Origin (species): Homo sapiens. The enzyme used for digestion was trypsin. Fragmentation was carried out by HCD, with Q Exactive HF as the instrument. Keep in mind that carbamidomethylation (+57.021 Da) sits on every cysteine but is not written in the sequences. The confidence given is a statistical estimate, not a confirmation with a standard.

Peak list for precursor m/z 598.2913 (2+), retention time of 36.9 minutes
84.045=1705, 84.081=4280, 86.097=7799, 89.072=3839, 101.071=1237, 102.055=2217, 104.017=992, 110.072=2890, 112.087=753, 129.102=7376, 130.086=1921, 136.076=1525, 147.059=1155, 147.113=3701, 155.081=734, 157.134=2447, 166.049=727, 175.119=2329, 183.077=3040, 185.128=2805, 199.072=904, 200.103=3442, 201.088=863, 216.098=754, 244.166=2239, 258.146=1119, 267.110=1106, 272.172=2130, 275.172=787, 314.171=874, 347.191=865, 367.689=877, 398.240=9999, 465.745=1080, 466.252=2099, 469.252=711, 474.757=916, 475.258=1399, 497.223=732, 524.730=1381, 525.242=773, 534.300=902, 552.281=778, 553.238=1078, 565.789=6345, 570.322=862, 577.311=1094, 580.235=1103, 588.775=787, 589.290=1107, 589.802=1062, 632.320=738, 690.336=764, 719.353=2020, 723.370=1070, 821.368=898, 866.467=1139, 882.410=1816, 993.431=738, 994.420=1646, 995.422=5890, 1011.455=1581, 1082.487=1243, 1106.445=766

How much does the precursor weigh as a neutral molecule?
A neutral mass of 1194.568 Da follows from (m/z − 1.00728) × 2.

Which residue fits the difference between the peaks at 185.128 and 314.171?
Observed difference: 129.043. Matching residue: glutamate (E). Residue mass: 129.043.

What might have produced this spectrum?
IAEYSYGHQK
Est. probability: 0.99

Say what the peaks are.
86.10 -> imm(L/I), 129.10 -> y1-H2O, 84.08 -> imm(K-NH3), 147.11 -> y1, 110.07 -> imm(H), 185.13 -> b2, 157.13 -> a2, 102.06 -> imm(E), 719.35 -> y6, 130.09 -> y1-NH3, 882.41 -> y7, 84.05 -> imm(E-H2O), 994.42 -> y8-NH3, 1011.46 -> y8, 136.08 -> imm(Y), 1082.49 -> y9, 101.07 -> imm(Q), 258.15 -> y2-NH3, 589.29 -> precursor-H2O++, 314.17 -> b3, 275.17 -> y2, 525.24 -> b9++, 632.32 -> y5, 993.43 -> y8-H2O, 497.22 -> y8-H2O++, 469.25 -> y4